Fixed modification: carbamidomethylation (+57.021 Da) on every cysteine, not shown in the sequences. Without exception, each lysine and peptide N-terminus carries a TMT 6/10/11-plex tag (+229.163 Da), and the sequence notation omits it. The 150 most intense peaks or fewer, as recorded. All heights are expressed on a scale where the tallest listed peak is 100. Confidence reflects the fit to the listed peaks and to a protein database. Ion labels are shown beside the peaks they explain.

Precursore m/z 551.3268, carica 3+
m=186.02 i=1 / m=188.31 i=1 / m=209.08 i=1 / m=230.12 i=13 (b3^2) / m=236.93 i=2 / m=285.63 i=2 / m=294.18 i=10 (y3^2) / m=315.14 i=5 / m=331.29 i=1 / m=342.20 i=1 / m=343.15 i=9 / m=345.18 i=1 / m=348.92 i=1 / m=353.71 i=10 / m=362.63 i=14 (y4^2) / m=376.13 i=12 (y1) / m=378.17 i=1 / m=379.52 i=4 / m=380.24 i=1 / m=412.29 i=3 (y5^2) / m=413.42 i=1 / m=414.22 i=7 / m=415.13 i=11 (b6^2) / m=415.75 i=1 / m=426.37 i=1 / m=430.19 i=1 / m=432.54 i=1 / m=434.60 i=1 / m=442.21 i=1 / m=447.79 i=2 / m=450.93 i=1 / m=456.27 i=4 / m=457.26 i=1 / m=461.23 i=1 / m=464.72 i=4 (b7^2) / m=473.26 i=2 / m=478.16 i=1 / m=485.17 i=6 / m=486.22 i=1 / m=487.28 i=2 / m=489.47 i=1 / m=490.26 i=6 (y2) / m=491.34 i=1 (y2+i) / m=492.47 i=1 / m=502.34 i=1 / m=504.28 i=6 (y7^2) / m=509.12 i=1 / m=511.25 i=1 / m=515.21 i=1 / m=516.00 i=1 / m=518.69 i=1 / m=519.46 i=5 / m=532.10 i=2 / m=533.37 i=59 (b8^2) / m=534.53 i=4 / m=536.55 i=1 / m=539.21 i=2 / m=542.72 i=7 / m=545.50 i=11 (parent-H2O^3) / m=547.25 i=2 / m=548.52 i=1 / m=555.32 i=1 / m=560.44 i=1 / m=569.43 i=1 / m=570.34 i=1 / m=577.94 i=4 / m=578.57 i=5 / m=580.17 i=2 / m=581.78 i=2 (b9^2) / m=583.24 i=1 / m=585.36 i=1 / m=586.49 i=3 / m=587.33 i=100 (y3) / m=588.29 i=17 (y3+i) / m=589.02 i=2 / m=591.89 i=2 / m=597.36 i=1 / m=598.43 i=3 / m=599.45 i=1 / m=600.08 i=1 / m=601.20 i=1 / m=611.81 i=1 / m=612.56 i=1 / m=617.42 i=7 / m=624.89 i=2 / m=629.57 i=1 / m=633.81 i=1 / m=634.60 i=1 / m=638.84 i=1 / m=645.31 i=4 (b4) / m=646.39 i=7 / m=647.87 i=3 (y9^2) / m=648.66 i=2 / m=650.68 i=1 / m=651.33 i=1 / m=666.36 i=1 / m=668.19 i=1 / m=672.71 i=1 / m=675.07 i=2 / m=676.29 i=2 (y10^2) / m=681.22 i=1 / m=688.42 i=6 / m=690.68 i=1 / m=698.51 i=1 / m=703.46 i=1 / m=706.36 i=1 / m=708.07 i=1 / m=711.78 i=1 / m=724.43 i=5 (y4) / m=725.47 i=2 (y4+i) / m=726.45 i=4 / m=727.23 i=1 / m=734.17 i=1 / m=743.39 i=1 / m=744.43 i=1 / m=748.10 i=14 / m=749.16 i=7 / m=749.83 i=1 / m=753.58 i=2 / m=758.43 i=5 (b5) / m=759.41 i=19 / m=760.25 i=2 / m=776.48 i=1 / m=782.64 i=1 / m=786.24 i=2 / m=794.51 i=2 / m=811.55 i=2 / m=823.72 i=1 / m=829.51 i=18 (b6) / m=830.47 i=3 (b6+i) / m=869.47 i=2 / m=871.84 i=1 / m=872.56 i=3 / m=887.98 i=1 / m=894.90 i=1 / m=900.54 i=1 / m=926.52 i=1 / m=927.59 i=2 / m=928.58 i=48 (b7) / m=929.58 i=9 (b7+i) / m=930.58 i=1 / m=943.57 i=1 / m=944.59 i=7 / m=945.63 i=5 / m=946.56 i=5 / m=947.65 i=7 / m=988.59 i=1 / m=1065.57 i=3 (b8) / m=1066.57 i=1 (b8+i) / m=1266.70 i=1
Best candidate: AGTWLAVHPNK (0.99)
Explained intensity: 58%
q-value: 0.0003
Taxon: Homo sapiens
Measured neutral mass: 1650.959 Da
Residues the ladder does not order: none

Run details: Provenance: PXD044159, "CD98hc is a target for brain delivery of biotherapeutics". The sample comes from Homo sapiens. The study engineers an Fc-based transport vehicle binding CD98hc (SLC3A2) to carry antibodies across the blood-brain barrier, and characterises its kinetics and biodistribution in knock-in mice and cynomolgus monkeys. These runs are TMT-multiplexed proteomics of isolated brain vessels (capillaries), likely used to profile membrane transporter targets such as CD98hc at the blood-brain barrier. The runs are two TMT sets, each split into 8 high-pH fractions. Peptides were produced with trypsin as the protease. The peptide ions were fragmented by CID; the mass spectrometer was Orbitrap Fusion. Fragment tolerance: 0.5 m/z.